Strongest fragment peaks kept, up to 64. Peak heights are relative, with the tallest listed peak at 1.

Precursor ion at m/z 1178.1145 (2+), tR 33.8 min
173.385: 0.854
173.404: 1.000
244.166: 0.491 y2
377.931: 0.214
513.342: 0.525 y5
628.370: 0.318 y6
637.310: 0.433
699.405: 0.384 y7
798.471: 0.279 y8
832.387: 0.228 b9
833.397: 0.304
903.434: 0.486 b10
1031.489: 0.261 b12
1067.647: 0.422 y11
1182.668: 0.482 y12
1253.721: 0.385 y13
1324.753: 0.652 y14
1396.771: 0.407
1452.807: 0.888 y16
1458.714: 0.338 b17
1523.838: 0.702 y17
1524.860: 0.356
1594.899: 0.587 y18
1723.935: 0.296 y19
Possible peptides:
* VVGSM[+15.9949]AAEAAGAAAN[+0.9840]GLVVAN[+0.9840]GVIPK, 99%
Mods: oxidation on M5, deamidation on N15 and deamidation on N21 | Molecular formula: C101H171N27O35S | Theoretical neutral mass: 2354.2152 Da | Precursor mass error: -0.3 ppm | Bonds covered: 14 of 25 | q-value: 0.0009 | Order not fixed by the main ion series: V1-A7, G11-A12, G16-L17, G22-I24, P25-K26

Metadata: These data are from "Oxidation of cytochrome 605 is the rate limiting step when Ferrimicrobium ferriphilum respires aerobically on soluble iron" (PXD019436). Sample source (organism): Ferrimicrobium acidiphilum DSM 19497. Sample conditions: run type: fraction series; strain: DSM 19497; material: cells; fraction: basic reverse phase fraction 08. Digest: trypsin. Spectra from Orbitrap Fusion, fragmentation method HCD.